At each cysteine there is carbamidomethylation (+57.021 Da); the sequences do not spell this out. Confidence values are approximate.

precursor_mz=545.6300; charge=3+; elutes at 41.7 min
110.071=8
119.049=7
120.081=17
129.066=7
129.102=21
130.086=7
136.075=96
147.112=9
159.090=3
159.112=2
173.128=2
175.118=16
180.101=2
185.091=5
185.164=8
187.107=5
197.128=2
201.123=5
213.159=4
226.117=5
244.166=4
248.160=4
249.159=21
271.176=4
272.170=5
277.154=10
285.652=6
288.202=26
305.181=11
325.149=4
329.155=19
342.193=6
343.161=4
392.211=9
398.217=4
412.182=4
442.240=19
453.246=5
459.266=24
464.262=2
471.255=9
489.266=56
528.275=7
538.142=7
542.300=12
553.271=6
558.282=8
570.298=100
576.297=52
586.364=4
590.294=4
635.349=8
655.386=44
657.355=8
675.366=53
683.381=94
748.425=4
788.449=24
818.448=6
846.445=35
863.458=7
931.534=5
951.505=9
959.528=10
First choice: RGDLQIYLVSPSGTK with an M+1 precursor [probable]
PTMs: none
Formula: C72H120N20O23
Monoisotopic mass: 1632.8835 Da
Bond coverage: 12 of 14
Organism: Homo sapiens
Interpreted peaks: y1-H2O = 129.102 | y1-NH3 = 130.086 | Y immonium = 136.075 | y1 = 147.112 | internal VS-CO = 159.112 | internal SP = 185.091 | internal LV-CO = 185.164 | internal VS = 187.107 | internal LV = 213.159 | y2 = 248.160 | internal IY-CO = 249.159 | internal IY = 277.154 | b5++ = 285.652 | y3 = 305.181 | b3 = 329.155 | b6++ = 342.193 | internal PSGT = 343.161 | y4 = 392.211 | b4 = 442.240 | y5-H2O = 471.255 | y5 = 489.266 | a5 = 542.300 | b5-NH3 = 553.271 | y6-H2O = 558.282 | b5 = 570.298 | y6 = 576.297 | a6 = 655.386 | y7-H2O = 657.355 | y7 = 675.366 | b6 = 683.381 | y8 = 788.449 | a7 = 818.448 | b7 = 846.445 | a8 = 931.534 | y9 = 951.505 | b8 = 959.528

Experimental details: The sample derives from Homo sapiens. The proteins were cleaved with trypsin. The experiment used HCD for fragmentation.